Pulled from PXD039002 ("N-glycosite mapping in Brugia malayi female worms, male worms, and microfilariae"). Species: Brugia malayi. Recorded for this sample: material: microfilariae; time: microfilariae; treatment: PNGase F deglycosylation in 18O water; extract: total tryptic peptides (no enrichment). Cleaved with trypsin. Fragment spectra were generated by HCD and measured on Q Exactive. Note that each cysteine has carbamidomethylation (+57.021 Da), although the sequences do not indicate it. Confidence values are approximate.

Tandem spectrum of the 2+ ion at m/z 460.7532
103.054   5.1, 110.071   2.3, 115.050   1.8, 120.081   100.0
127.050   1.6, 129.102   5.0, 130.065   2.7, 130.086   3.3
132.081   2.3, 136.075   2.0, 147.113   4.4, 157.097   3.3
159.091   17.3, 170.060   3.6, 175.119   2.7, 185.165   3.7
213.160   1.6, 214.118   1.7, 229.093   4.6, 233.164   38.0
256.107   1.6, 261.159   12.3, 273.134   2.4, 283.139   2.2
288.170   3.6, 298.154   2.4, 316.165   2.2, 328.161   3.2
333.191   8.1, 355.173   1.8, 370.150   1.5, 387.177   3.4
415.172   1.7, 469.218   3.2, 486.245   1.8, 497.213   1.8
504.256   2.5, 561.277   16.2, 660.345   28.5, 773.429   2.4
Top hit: FLVGGNWK
Match confidence: 0.99
Mods: none
Elemental formula: C45H65N11O10
Monoisotopic mass: 919.4916 Da
Mass error: +0.3 ppm
Share of listed intensity explained: 85%
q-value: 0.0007
Ion assignments: 147.113 (y1), 333.191 (y2), 504.256 (y4), 561.277 (y5), 660.345 (y6), 773.429 (y7), 261.159 (b2), 129.102 (y1-H2O), 130.086 (y1-NH3), 316.165 (y2-NH3), 486.245 (y4-H2O), 233.164 (a2), 115.050 (internal GG), 157.097 (internal VG), 185.165 (internal LV-CO), 213.160 (internal LV), 214.118 (internal VGG), 229.093 (internal GGN), 328.161 (internal VGGN), 415.172 (internal GGNW), 120.081 (imm F), 159.091 (imm W)